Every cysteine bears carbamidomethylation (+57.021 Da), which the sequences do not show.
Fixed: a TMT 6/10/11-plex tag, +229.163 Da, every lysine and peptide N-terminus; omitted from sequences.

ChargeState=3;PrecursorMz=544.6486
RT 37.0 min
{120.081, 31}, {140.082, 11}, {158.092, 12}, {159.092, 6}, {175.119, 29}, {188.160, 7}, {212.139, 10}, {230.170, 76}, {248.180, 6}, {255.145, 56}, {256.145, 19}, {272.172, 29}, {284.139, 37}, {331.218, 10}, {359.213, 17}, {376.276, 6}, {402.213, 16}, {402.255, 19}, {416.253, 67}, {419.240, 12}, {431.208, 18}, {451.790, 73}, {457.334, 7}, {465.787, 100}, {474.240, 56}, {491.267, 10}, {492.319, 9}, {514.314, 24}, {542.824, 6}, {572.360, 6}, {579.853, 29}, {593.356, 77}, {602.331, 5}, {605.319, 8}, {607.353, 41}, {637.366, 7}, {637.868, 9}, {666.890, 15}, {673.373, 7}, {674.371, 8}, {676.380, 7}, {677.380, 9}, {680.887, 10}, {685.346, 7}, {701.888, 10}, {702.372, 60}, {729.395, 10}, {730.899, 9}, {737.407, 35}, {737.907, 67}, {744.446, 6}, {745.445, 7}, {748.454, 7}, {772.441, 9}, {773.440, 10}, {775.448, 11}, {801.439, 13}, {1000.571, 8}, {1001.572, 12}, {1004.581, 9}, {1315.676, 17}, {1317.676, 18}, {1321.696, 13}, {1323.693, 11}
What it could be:
- EDKVPWFPR 0.99
Chemical formula: C72[13C]8H120N16[15N]2O18
Calculated mass: 1630.9237 Da
Error: +0.2 ppm
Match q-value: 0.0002
Taxon: Rattus norvegicus
Measured neutral mass: 1630.924 Da
Residues whose order the peaks leave open: none
Peaks accounted for:
120.081	imm(F)
158.092	y1-NH3
159.092	imm(W)
175.119	y1
230.170	intact tag
255.145	y2-NH3
256.145	internal PW-CO
272.172	y2
284.139	internal PW
331.218	a1
359.213	b1
402.213	y3-NH3
416.253	b3^2
419.240	y3
431.208	internal PWF
457.334	internal KV
465.787	b4^2
474.240	b2
514.314	b5^2
572.360	internal DKV
579.853	y7^2
605.319	y4
607.353	b6^2
637.366	y8^2
637.868	y8^2 isotope
680.887	b7^2
685.346	y5-NH3
702.372	y5
801.439	y6

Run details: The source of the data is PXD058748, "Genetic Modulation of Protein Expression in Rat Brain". The sample was taken from Rattus norvegicus. Proteins were proteolysed with trypsin. These are HCD spectra acquired on Orbitrap Fusion.